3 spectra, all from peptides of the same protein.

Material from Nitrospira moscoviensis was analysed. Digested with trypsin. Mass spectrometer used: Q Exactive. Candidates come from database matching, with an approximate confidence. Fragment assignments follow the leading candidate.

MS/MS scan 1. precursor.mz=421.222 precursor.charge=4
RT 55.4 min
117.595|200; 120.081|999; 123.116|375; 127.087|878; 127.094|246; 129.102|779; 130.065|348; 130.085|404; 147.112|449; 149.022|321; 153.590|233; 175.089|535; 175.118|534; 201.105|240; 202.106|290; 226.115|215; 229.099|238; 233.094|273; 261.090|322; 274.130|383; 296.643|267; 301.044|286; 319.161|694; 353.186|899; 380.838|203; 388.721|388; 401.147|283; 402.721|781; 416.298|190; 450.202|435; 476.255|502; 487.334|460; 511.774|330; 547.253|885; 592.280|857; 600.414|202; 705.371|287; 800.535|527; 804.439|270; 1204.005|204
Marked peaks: 147.112 [y1+], 319.161 [y3+], 450.202 [y4+], 547.253 [y5+], 274.130 [y5++], 592.280 [b6+], 296.643 [b6++], 705.371 [b7+], 353.186 [b7++], 804.439 [b8+], 402.721 [b8++], 476.255 [b9++], 511.774 [b10++], 129.102 [y1-H2O+], 130.085 [y1-NH3+], 201.105 [internal PM-CO], 229.099 [internal PM], 401.147 [internal PMGD], 120.081 [immonium F]
Assignment: KGPDGHLVFALPMGDK - 99%
Probable second peptide in the scan: AMMESLLAIKR/3 at m/z 421.57, with 175.118 [y1+], 416.298 [y3+], 487.334 [y4+], 600.414 [y5+], 800.535 [y7+]

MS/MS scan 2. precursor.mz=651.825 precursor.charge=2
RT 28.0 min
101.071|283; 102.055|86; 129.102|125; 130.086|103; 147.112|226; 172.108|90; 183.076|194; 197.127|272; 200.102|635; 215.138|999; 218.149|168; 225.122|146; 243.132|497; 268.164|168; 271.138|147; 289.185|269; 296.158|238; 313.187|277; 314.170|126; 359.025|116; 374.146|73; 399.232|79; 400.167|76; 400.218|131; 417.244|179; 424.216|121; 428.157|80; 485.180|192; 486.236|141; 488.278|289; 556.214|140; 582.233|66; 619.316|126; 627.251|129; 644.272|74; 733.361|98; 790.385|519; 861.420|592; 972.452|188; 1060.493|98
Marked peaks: 147.112 [y1+], 218.149 [y2+], 289.185 [y3+], 417.244 [y4+], 488.278 [y5+], 619.316 [y6+], 733.361 [y7+], 790.385 [y8+], 861.420 [y9+], 243.132 [b2+], 314.170 [b3+], 129.102 [y1-H2O+], 130.086 [y1-NH3+], 399.232 [y4-H2O+], 400.218 [y4-NH3+], 972.452 [y10-NH3+], 225.122 [b2-H2O+], 296.158 [b3-H2O+], 424.216 [b4-H2O+], 102.055 [a1+], 215.138 [a2+], 172.108 [internal AQ-CO], 200.102 [internal AQ], 271.138 [internal AQA], 313.187 [internal LAQ], 374.146 [internal AGNM], 101.071 [immonium Q]
Assignment: ELAQAGNMAQAAK - 99%

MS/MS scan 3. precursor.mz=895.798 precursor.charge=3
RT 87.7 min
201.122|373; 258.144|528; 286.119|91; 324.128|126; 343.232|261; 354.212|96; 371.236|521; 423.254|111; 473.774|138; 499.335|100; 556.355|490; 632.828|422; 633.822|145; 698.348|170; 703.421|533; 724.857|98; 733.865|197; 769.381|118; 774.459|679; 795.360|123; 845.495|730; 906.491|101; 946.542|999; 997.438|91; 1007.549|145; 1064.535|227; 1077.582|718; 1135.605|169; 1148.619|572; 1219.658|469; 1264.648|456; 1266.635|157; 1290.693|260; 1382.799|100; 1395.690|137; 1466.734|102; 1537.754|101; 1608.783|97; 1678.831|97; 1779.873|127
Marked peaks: 499.335 [y4+], 556.355 [y5+], 703.421 [y6+], 774.459 [y7+], 845.495 [y8+], 423.254 [y8++], 946.542 [y9+], 473.774 [y9++], 1077.582 [y10+], 1148.619 [y11+], 1219.658 [y12+], 1290.693 [y13+], 1678.831 [y17+], 1779.873 [y18+], 201.122 [b2+], 258.144 [b3+], 1007.549 [b10+], 1135.605 [b12+], 1264.648 [b13+], 632.828 [b13++], 1395.690 [b14+], 698.348 [b14++], 1466.734 [b15+], 733.865 [b15++], 1537.754 [b16+], 769.381 [b16++], 1608.783 [b17+], 354.212 [y3-NH3+], 724.857 [b15-H2O++], 324.128 [internal GEH]
Assignment: TVGIVGEHLTGAEMAAAMTAAFGKPVR - 99%

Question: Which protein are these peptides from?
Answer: NmrA-like family domain-containing protein 1 (NMRAL, A0A0K2GHQ7).

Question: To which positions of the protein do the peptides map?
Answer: ELAQAGNMAQAAK (92-104), KGPDGHLVFALPMGDK (180-195), TVGIVGEHLTGAEMAAAMTAAFGKPVR (223-249).

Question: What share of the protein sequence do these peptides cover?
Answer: 18% of the protein: 56 of 316 residues.